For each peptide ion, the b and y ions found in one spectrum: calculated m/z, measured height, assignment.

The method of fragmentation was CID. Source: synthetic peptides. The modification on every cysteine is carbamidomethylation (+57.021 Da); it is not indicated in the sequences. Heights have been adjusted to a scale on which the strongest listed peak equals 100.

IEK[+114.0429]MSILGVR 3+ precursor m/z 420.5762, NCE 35
166.108 (2) "y3++"
175.119 (1) "y1+"
222.650 (19) "y4++"
243.134 (6) "b2+"
274.187 (6) "y2+"
279.192 (5) "y5++"
308.660 (2) "b4++"
322.708 (3) "y6++"
331.209 (100) "y3+"
352.176 (3) "b5++"
408.718 (27) "b6++"
444.293 (62) "y4+"
465.260 (52) "b7++"
485.272 (3) "b3+"
493.771 (3) "b8++"
509.297 (15) "y8++"
543.305 (1) "b9++"
557.377 (4) "y5+"
573.819 (6) "y9++"
616.312 (4) "b4+"
644.409 (3) "y6+"
703.344 (4) "b5+"
816.428 (15) "b6+"

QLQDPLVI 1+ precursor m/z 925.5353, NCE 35
370.208 (2) "b3+"
441.307 (6) "y4+"
485.235 (6) "b4+"
556.334 (4) "y5+"
582.288 (5) "b5+"
684.393 (3) "y6+"
695.372 (22) "b6+"
794.441 (100) "b7+"

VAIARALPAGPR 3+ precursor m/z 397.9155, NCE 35
171.113 (7) "b2+"
249.145 (35) "y5++"
284.197 (1) "b3+"
291.690 (2) "b6++"
329.193 (4) "y3+"
341.206 (4) "y7++"
348.232 (28) "b7++"
432.277 (2) "b9++"
454.775 (10) "y9++"
497.283 (46) "y5+"
511.335 (100) "b5+"
546.835 (11) "y11++"
582.372 (9) "b6+"
695.456 (12) "b7+"

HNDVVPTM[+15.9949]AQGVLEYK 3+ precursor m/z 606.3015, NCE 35
233.606 (1) "b4++"
252.109 (1) "b2+"
310.176 (15) "y2+"
331.666 (1) "b6++"
367.136 (2) "b3+"
382.190 (2) "b7++"
418.729 (3) "y7++"
439.219 (13) "y3+"
454.248 (5) "y8++"
455.708 (5) "b8++"
466.204 (9) "b4+"
491.227 (8) "b9++"
527.766 (10) "y9++"
552.303 (17) "y4+"
555.256 (16) "b10++"
565.273 (100) "b5+"
578.289 (16) "y10++"
583.767 (15) "b11++"
626.816 (55) "y11++"
633.301 (23) "b12++"
651.371 (3) "y5+"
676.350 (4) "y12++"
689.843 (21) "b13++"
708.393 (26) "y6+"
754.364 (24) "b14++"
763.373 (8) "b7+"
783.398 (1) "y14++"
835.896 (12) "b15++"
836.451 (26) "y7+"
907.488 (11) "y8+"
910.409 (5) "b8+"
981.446 (3) "b9+"
1054.524 (2) "y9+"
1166.526 (3) "b11+"

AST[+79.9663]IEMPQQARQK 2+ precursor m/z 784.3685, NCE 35
275.171 (3) "y2+"
340.090 (5) "b3+"
379.717 (4) "y6++"
428.243 (10) "y7++"
431.272 (8) "y3+"
493.764 (12) "y8++"
502.310 (9) "y4+"
558.285 (18) "y9++"
582.217 (10) "b5+"
614.827 (100) "y10++"
630.368 (9) "y5+"
647.286 (16) "b11++"
705.334 (25) "y11++"
711.316 (4) "b12++"
748.850 (8) "y12++"
758.427 (4) "y6+"
810.310 (4) "b7+"
855.480 (75) "y7+"
938.369 (1) "b8+"
986.520 (55) "y8+"
1115.563 (22) "y9+"
1137.465 (1) "b10+"
1228.647 (9) "y10+"
1421.624 (3) "b12+"

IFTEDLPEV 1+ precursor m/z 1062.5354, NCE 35
344.182 (12) "y3+"
457.266 (7) "y4+"
572.293 (11) "y5+"
606.277 (22) "b5+"
701.335 (91) "y6+"
719.361 (100) "b6+"
802.383 (5) "y7+"
816.414 (4) "b7+"
945.456 (20) "b8+"

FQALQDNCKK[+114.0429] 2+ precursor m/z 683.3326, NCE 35
261.156 (2) "y1+"
276.134 (53) "b2+"
347.171 (57) "b3+"
389.251 (11) "y2+"
389.679 (2) "y5++"
453.709 (4) "y6++"
460.255 (20) "b4+"
510.251 (6) "y7++"
545.769 (41) "y8++"
549.281 (16) "y3+"
553.258 (6) "b9++"
588.314 (12) "b5+"
609.798 (13) "y9++"
663.324 (64) "y4+"
703.341 (25) "b6+"
778.351 (66) "y5+"
817.384 (6) "b7+"
906.410 (79) "y6+"
977.415 (2) "b8+"
1019.494 (59) "y7+"
1090.531 (100) "y8+"
1105.510 (5) "b9+"
1218.590 (4) "y9+"

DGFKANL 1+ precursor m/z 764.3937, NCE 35
320.124 (13) "b3+"
445.277 (26) "y4+"
448.219 (31) "b4+"
519.256 (78) "b5+"
592.345 (10) "y5+"
633.299 (55) "b6+"
649.367 (100) "y6+"

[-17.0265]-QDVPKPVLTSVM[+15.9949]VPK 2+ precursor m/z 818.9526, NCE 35
244.166 (6) "y2+"
343.234 (2) "y3+"
423.187 (2) "b4+"
490.269 (2) "y4+"
543.815 (5) "y10++"
551.282 (1) "b5+"
589.338 (2) "y5+"
607.862 (7) "y11++"
647.839 (4) "b12++"
648.335 (2) "b6+"
656.389 (32) "y12++"
676.370 (6) "y6+"
697.373 (2) "b13++"
705.923 (33) "y13++"
747.404 (3) "b7+"
777.417 (13) "y7+"
890.502 (15) "y8+"
989.570 (3) "y9+"
1048.567 (1) "b10+"
1086.623 (100) "y10+"
1147.636 (2) "b11+"
1214.718 (3) "y11+"
1294.671 (3) "b12+"
1311.771 (2) "y12+"
1393.740 (15) "b13+"

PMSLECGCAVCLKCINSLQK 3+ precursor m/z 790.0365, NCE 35
229.101 (2) "b2+"
316.133 (3) "b3+"
429.217 (2) "b4+"
475.287 (2) "y4+"
495.774 (3) "y8++"
552.316 (2) "y9++"
558.259 (5) "b5+"
589.330 (4) "y5+"
632.331 (4) "y10++"
681.865 (3) "y11++"
702.414 (3) "y6+"
717.384 (4) "y12++"
718.290 (3) "b6+"
753.832 (3) "b13++"
775.311 (3) "b7+"
825.910 (11) "y14++"
862.445 (11) "y7+"
905.925 (28) "y15++"
935.342 (2) "b8+"
970.446 (44) "y16++"
990.540 (7) "y8+"
1006.379 (1) "b9+"
1026.989 (15) "y17++"
1047.469 (2) "b18++"
1070.505 (100) "y18++"
1103.624 (2) "y9+"
1105.448 (5) "b10+"
1111.498 (3) "b19++"
1136.025 (13) "y19++"
1263.655 (3) "y10+"
1265.478 (2) "b11+"
1362.723 (1) "y11+"
1378.562 (1) "b12+"

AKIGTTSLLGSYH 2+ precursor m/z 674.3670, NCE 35
200.139 (9) "b2+"
313.223 (17) "b3+"
319.140 (8) "y2+"
370.245 (6) "b4+"
386.732 (1) "b8++"
406.172 (7) "y3+"
439.224 (4) "y8++"
443.274 (1) "b9++"
463.194 (44) "y4+"
471.293 (8) "b5+"
471.785 (7) "b10++"
515.301 (4) "b11++"
518.259 (4) "y10++"
572.340 (13) "b6+"
574.801 (7) "y11++"
576.278 (27) "y5+"
596.832 (3) "b12++"
638.848 (22) "y12++"
659.372 (10) "b7+"
689.362 (12) "y6+"
772.456 (18) "b8+"
776.394 (36) "y7+"
877.441 (36) "y8+"
885.540 (34) "b9+"
942.562 (9) "b10+"
978.489 (23) "y9+"
1029.594 (10) "b11+"
1035.510 (87) "y10+"
1148.595 (100) "y11+"
1192.657 (36) "b12+"

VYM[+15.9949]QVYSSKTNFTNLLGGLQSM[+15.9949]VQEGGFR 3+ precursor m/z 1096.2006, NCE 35
436.230 (30) "y4+"
565.273 (30) "y5+"
637.301 (20) "b5+"
691.330 (20) "y13++"
693.331 (40) "y6+"
747.872 (30) "y14++"
792.400 (50) "y7+"
800.365 (20) "b6+"
804.414 (10) "y15++"
887.397 (20) "b7+"
896.932 (60) "b15++"
939.435 (40) "y8+"
953.474 (40) "b16++"
974.429 (20) "b8+"
981.985 (30) "b17++"
985.494 (10) "y18++"
1010.496 (30) "b18++"
1026.467 (100) "y9+"
1042.515 (10) "y19++"
1067.038 (20) "b19++"
1131.067 (20) "b20++"
1154.526 (70) "y10+"
1157.086 (20) "y21++"
1174.583 (10) "b21++"
1200.602 (20) "y22++"
1267.610 (10) "y11+"
1297.635 (30) "b23++"
1317.614 (30) "b11+"
1324.631 (40) "y12+"
1325.650 (100) "y24++"
1361.664 (20) "b24++"
1381.653 (90) "y13+"
1454.696 (20) "b26++"
1464.683 (20) "b12+"
1494.737 (20) "y14+"
1556.741 (10) "b28++"

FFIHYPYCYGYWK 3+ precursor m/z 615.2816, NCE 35
295.144 (7) "b2+"
333.192 (2) "y2+"
358.674 (7) "y5++"
403.205 (3) "b6++"
408.228 (1) "b3+"
438.689 (11) "y6++"
484.737 (10) "b7++"
496.255 (5) "y3+"
520.221 (3) "y7++"
545.287 (4) "b4+"
553.277 (26) "y4+"
564.752 (31) "b8++"
568.747 (18) "y8++"
646.284 (8) "b9++"
650.279 (9) "y9++"
674.795 (3) "b10++"
708.350 (7) "b5+"
716.340 (45) "y5+"
718.808 (9) "y10++"
756.326 (3) "b11++"
775.350 (100) "y11++"
805.403 (2) "b6+"
848.884 (27) "y12++"
876.371 (26) "y6+"
968.466 (11) "b7+"
1039.434 (2) "y7+"
1128.497 (4) "b8+"
1136.487 (4) "y8+"
1299.550 (3) "y9+"

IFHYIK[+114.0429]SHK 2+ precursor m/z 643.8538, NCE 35
261.160 (2) "b2+"
284.172 (1) "y2+"
371.204 (6) "y3+"
398.219 (23) "b3+"
445.248 (1) "y6++"
513.778 (100) "y7++"
561.282 (14) "b4+"
570.801 (10) "b8++"
587.312 (24) "y8++"
613.342 (16) "y4+"
674.366 (5) "b5+"
726.426 (25) "y5+"
889.489 (32) "y6+"
916.504 (8) "b6+"
1003.536 (2) "b7+"
1026.548 (9) "y7+"
1140.595 (4) "b8+"